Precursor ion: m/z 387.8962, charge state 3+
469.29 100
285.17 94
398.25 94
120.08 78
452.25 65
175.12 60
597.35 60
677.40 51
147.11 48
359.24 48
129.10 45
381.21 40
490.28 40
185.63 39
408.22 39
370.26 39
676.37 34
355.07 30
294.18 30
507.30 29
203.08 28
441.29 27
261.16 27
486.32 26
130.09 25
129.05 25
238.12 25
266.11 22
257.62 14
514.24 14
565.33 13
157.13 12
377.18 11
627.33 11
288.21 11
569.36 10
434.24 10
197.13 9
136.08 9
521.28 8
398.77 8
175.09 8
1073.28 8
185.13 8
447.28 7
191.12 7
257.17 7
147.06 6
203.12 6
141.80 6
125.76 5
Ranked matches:
- RQIAQLASFK, probability 99%
PTMs: none
Elemental formula: C52H88N16O14
Calculated monoisotopic mass: 1160.6666 Da
Precursor error: +0.2 ppm
Share of listed intensity explained: 57%
Cleavages seen: 8 of 9
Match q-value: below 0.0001
Annotated peaks:
| m/z | ion |
|---|---|
| 120.08 | imm(F) |
| 129.10 | y1-H2O |
| 130.09 | y1-NH3 |
| 147.11 | y1 |
| 157.13 | int(IA-CO) |
| 185.13 | int(IA) |
| 191.12 | b3-NH3^2 |
| 257.17 | a2 |
| 285.17 | b2 |
| 294.18 | y2 |
| 370.26 | a3 |
| 381.21 | y3 |
| 398.25 | b3 |
| 434.24 | y4-H2O |
| 441.29 | a4 |
| 452.25 | y4 |
| 469.29 | b4 |
| 565.33 | y5 |
| 597.35 | b5 |
| 676.37 | y6-NH3 |

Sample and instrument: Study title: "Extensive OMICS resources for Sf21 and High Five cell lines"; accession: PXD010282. Organisms in this study: Spodoptera frugiperda and Trichoplusia ni. Recorded for this sample: strain: High Five; material: cells; extract: tryptic peptides, high pH reversed-phase prefractionated; method: MaxQuant Andromeda peak list, HCD FTMS. The protease used was trypsin. These are deconvoluted peaks, so an ion of higher charge, the precursor included, can appear at its 1+ m/z.